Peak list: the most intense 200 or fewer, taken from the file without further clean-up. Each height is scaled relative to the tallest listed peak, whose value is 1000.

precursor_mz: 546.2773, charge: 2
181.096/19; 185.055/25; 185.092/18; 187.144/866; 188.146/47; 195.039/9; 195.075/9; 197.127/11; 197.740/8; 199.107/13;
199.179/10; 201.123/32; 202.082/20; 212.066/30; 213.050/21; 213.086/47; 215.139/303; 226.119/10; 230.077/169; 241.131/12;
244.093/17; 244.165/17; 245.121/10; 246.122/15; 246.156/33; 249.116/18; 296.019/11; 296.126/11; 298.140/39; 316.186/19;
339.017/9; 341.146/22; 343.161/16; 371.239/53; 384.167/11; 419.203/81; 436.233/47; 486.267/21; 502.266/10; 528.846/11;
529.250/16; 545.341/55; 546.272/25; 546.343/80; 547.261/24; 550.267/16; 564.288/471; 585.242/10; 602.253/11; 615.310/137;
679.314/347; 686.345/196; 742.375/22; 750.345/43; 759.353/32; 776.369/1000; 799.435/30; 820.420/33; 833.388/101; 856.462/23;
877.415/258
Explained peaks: 776.369 y6, 187.144 a2, 564.288 y4, 679.314 y5, 215.139 b2, 877.415 y7, 419.203 y3-NH3, 188.146 a2 isotope, 436.233 y3, 213.086 PD internal, 246.156 y2, 341.146 PDQ internal, 316.186 b3, 181.096 TP-H2O internal, 185.092 PD-CO internal, 244.093 DQ internal, 199.107 TP internal, 602.253 PDQW[+3.9949]A internal, 197.127 b2-H2O
Hits:
- TLTPDQW[+3.9949]AR (0.90)
Elemental formula: C47H74N14O16 | Intensity explained: 71% | Bonds covered: 6 of 8 | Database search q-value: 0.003 | Source protein: BolA-like protein 2 (BOLA2, Q9H3K6) | Neutral mass: 1090.540 Da | Order not fixed by the main ion series: T1-L2, A8-R9

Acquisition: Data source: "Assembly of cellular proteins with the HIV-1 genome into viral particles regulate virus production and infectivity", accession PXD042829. Origin (species): Homo sapiens. Proteolysis was carried out with trypsin. Instrument: Q Exactive. These are deconvoluted peaks, so an ion of higher charge, the precursor included, can appear at its 1+ m/z.